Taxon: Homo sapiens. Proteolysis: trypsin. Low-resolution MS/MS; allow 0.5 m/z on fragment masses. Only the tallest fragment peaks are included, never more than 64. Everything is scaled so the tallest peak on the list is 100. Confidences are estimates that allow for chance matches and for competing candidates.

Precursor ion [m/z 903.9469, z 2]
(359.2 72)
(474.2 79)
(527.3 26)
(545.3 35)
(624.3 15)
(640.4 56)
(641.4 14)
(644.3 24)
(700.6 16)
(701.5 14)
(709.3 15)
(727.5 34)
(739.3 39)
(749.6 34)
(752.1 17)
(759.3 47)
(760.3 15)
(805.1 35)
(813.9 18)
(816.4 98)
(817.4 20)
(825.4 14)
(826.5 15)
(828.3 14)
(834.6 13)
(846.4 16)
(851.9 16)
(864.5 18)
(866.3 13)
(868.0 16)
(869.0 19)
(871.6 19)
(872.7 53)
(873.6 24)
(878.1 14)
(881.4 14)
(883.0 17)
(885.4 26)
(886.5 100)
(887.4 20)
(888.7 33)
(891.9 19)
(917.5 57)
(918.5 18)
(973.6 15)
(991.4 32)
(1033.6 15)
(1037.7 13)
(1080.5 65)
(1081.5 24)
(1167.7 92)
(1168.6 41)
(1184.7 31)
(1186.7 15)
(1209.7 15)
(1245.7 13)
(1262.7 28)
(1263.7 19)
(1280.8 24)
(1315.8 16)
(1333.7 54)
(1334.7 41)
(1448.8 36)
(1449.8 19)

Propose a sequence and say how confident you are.
GVVEAAISYTGDVADPSR (99%)

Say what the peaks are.
359.2 y3 | 474.2 y4 | 545.3 y5 | 644.3 y6 | 759.3 y7 | 816.4 y8 | 917.5 y9 | 1080.5 y10 | 1167.7 y11 | 527.3 b6 | 640.4 b7 | 727.5 b8 | 991.4 b10 | 1333.7 b14 | 1448.8 b15 | 709.3 b8-H2O | 641.4 b7 iso1 | 760.3 y7 iso1 | 817.4 y8 iso1 | 918.5 y9 iso1 | 1081.5 y10 iso1 | 1168.6 y11 iso1 | 1334.7 b14 iso1 | 1449.8 b15 iso1